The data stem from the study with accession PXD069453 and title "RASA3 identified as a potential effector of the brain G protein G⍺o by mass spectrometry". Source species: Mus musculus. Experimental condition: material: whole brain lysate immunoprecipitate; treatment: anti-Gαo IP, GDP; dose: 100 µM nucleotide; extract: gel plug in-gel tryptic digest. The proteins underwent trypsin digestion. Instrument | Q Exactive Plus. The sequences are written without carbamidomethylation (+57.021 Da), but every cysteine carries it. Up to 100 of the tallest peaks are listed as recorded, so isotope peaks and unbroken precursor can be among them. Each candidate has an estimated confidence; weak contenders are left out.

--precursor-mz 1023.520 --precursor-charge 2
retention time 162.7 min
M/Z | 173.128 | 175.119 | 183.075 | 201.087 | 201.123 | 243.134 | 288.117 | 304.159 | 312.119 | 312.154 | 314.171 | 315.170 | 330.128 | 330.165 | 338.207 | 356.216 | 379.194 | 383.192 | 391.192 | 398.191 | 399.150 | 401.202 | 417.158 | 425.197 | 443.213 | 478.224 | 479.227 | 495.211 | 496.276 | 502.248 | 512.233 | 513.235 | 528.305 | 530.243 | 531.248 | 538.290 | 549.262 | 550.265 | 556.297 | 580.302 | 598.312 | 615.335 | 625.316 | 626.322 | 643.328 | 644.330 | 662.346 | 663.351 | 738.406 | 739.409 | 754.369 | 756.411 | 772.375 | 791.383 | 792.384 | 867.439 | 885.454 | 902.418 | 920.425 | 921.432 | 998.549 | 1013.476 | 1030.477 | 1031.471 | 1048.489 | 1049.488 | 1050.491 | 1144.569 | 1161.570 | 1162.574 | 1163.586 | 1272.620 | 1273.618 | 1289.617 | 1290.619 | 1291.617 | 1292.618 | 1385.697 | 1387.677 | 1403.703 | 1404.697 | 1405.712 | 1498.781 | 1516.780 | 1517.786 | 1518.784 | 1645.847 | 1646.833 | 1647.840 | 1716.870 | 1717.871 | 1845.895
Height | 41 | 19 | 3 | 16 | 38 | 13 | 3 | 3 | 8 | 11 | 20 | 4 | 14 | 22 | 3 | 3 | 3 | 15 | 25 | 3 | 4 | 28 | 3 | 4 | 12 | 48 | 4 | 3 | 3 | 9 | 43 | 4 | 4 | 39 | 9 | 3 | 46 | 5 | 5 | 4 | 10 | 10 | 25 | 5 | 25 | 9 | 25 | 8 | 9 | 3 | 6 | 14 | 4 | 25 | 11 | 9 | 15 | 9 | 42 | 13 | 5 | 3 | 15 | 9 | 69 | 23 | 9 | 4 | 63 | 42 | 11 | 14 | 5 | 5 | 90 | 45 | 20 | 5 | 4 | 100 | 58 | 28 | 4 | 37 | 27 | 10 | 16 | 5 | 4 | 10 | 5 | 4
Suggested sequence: SLEAEILQ(deam)LQEELASSER (confident)
PTMs: deamidation on Q8; Molecular formula: C86H144N22O35; Monoisotopic mass: 2045.0164 Da; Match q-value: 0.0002; Protein match: Myosin-10 (Myh10, Q61879); Protein's organism: Mus musculus; Neutral mass: 2045.025 Da; Order not shown by the fragments: S1-L2
Peak annotations: 173.13 [a2], 175.12 [y1], 183.08 [internal EA-H2O], 201.09 [internal EA], 201.12 [b2], 243.13 [internal LE], 304.16 [y2], 312.12 [internal EAE-H2O], 312.15 [b3-H2O], 314.17 [internal LEA], 315.17 [internal LEA M+1], 330.13 [internal EAE], 330.17 [b3], 338.21 [internal EIL-H2O], 356.22 [internal EIL], 383.19 [b4-H2O], 391.19 [y3], 401.20 [b4], 443.21 [internal LEAE], 478.22 [y4], 479.23 [y4 M+1], 502.25 [a5], 512.23 [b5-H2O], 513.24 [b5-H2O M+1], 530.24 [b5], 531.25 [b5 M+1], 549.26 [y5], 550.27 [y5 M+1], 615.34 [a6], 625.32 [b6-H2O], 626.32 [b6-H2O M+1], 643.33 [b6], 644.33 [b6 M+1], 662.35 [y6], 663.35 [y6 M+1], 738.41 [b7-H2O], 739.41 [b7-H2O M+1], 756.41 [b7], 791.38 [y7], 792.38 [y7 M+1], 867.44 [b8-H2O], 885.45 [b8], 902.42 [y8-H2O], 920.43 [y8], 921.43 [y8 M+1], 1030.48 [y9-H2O], 1048.49 [y9], 1049.49 [y9 M+1], 1050.49 [y9 M+2], 1161.57 [y10], 1162.57 [y10 M+1], 1163.59 [y10 M+2], 1290.62 [y11], 1291.62 [y11 M+1], 1292.62 [y11 M+2], 1385.70 [y12-H2O], 1403.70 [y12], 1404.70 [y12 M+1], 1405.71 [y12 M+2], 1498.78 [y13-H2O], 1516.78 [y13], 1517.79 [y13 M+1], 1518.78 [y13 M+2], 1716.87 [y15], 1717.87 [y15 M+1], 1845.90 [y16]